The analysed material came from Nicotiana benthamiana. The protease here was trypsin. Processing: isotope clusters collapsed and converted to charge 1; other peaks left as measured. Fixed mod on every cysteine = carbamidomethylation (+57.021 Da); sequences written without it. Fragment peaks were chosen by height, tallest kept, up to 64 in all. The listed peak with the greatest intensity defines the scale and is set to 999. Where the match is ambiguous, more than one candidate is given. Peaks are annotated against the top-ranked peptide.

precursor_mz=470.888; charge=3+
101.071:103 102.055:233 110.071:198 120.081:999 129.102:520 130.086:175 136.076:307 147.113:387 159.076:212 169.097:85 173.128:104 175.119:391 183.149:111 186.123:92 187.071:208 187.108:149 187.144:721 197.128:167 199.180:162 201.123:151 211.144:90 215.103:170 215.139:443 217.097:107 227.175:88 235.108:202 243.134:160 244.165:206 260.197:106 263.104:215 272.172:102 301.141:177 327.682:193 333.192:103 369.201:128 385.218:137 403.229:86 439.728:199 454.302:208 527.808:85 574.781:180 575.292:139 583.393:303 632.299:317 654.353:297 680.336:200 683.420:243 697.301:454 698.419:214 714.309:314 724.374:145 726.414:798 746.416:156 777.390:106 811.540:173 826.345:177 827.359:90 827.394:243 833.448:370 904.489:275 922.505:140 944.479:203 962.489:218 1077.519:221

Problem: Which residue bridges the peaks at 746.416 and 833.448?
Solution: The match is serine (S): gap 87.032, residue mass 87.032.

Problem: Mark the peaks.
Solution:
101.071,Imm-Q
102.055,Imm-E
120.081,Imm-F
175.119,y1+
235.108,a2+
263.104,b2+
574.781,y10++
632.299,y11++
746.416,y6+
833.448,y7+
944.479,y8-H2O+
962.489,y8+
1077.519,y9+

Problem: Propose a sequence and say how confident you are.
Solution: FDADESSDQLKR
P(correct): 0.99
Other candidates: n/a

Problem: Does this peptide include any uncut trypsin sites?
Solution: Yes, 1: after K11.

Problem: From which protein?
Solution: Ribosome biogenesis protein WDR12 homolog (LOC104237785, A0A1U7XE24, Nicotiana sylvestris), residues 191 to 202; number of other genes with the same peptide: 2.

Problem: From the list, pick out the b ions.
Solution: b2.

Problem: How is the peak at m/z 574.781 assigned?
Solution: The peak at m/z 574.781 belongs to y10++, i.e. the last 10 residues (ADESSDQLKR), charge 2+.